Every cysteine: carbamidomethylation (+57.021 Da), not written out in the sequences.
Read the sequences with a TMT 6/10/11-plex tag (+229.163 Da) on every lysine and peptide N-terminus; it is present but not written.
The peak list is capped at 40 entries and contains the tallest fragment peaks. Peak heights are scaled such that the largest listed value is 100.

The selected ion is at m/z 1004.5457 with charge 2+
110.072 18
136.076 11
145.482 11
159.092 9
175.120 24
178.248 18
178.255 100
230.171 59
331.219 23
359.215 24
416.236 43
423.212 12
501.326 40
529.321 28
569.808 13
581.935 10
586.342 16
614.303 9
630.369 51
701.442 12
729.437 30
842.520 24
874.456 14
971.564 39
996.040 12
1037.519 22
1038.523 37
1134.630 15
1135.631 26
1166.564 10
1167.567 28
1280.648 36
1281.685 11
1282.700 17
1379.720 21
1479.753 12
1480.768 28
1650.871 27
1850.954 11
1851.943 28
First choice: EGLTVLEYFISSHGAR (99%)
Molecular formula: C88[13C]4H143N22[15N]O27; Theoretical neutral mass: 2007.0628 Da; Precursor error: +7.0 ppm; Explained intensity: 53%; Backbone bonds with an ion: 10 of 15; Protein match: DNA-directed RNA polymerase subunit beta' (rpoC, Q250N9); Protein's organism: Desulfitobacterium hafniense
Peak labels: 175.12 = y1+, 614.30 = y6+, 874.46 = y8+, 1037.52 = y9+, 1166.56 = y10+, 1479.75 = y13+, 359.22 = b1+, 416.24 = b2+, 529.32 = b3+, 630.37 = b4+, 729.44 = b5+, 842.52 = b6+, 971.56 = b7+, 1134.63 = b8+, 423.21 = y4-NH3+, 331.22 = a1+, 501.33 = a3+, 701.44 = a5+, 110.07 = immonium H, 136.08 = immonium Y, 230.17 = intact tag

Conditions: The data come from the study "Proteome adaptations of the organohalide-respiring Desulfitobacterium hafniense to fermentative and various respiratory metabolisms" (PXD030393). The biological material was derived from Desulfitobacterium hafniense DCB-2. The sample: strain: DCB-2; material: cells; extract: OFF-Gel peptide fraction; fraction: 05. Digestion was done with trypsin. Data were collected with HCD fragmentation on Orbitrap Fusion Lumos.